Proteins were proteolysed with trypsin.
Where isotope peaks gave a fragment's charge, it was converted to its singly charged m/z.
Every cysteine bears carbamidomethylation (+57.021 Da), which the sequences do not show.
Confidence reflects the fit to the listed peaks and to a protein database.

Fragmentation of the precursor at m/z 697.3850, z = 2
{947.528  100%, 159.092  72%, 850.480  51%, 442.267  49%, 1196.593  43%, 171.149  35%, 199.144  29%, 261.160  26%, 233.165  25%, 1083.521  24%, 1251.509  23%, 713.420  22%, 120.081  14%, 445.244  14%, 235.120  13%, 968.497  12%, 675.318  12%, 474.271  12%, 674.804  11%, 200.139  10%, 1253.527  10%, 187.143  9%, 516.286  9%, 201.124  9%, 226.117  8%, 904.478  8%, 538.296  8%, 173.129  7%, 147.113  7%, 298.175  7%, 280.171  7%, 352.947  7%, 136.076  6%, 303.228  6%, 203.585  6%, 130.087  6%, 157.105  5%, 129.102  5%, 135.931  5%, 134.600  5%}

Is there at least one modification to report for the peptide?
No.

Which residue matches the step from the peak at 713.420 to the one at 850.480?
Delta = 137.060; match: histidine (H) (residue mass 137.059).

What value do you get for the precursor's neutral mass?
That works out to 1392.755 Da: (m/z − 1.00728) × 2.

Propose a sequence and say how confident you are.
FLWPHGITPPTK 0.99

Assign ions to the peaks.
120.081 -> immonium F, 129.102 -> y1-18, 130.087 -> y1-17, 147.113 -> y1, 159.092 -> immonium W, 233.165 -> a2, 235.120 -> int(PH), 261.160 -> b2, 442.267 -> y4, 474.271 -> y9^2, 713.420 -> y7, 850.480 -> y8, 947.528 -> y9

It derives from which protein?
SFRICE_030782 (LOC118275449, A0A2H1X1V2, Spodoptera frugiperda), residues 127 to 138 (other genes whose proteins hold it: 1).